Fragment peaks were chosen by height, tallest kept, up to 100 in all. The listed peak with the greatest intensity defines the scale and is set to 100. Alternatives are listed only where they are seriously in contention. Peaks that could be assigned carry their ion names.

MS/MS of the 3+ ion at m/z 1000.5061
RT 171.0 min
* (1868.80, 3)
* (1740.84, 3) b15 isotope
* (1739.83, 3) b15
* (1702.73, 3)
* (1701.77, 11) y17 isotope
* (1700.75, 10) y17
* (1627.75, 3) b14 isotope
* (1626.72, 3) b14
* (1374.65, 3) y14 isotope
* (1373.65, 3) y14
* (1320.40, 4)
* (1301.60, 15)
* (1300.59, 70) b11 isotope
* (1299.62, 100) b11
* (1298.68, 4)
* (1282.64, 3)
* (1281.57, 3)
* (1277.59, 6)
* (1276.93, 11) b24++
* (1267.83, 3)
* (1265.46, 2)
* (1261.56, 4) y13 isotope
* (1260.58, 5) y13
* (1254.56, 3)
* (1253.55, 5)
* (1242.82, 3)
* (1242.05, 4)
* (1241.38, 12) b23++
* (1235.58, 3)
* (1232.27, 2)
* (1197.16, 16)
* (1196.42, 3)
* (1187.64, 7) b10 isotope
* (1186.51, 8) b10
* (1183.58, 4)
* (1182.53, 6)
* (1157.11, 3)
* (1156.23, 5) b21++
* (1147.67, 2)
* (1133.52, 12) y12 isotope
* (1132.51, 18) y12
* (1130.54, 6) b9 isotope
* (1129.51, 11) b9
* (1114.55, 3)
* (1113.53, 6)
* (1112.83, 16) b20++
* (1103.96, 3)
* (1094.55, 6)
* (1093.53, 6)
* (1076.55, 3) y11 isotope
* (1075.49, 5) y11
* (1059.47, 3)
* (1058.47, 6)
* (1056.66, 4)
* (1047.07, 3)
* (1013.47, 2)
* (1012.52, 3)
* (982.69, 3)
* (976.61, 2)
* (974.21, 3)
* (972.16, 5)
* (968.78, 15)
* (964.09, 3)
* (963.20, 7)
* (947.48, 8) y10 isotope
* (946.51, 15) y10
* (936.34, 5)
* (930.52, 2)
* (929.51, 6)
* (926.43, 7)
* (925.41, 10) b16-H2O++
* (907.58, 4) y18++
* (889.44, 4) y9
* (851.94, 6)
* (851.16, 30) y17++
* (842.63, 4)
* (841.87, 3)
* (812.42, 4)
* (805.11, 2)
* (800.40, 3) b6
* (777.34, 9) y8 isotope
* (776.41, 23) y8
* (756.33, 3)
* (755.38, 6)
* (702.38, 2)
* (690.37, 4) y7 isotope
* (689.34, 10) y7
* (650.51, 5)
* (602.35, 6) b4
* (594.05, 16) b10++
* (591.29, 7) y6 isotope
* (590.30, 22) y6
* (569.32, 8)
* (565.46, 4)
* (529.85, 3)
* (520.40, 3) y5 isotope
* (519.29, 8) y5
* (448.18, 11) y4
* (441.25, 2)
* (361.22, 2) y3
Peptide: (tmt)-VEGSPTEEAGLPTELQGEGLSVAASEGR (99%)
Modifications: a TMT 6/10/11-plex tag on the N-terminus; Molecular formula: C123[13C]4H208N33[15N]O49; Share of listed intensity explained: 67%; Backbone bonds with an ion: 17 of 27; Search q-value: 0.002; Protein: Lipopolysaccharide-responsive and beige-like anchor protein (Lrba, E9Q3Y4)

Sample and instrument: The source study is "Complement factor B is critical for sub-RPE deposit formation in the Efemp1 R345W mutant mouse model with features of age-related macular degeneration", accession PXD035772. This one is from Mus musculus. For digestion, trypsin was used. Fragmentation was carried out by CID, with Orbitrap Fusion Lumos as the instrument. Fragment tolerance: 0.5 m/z.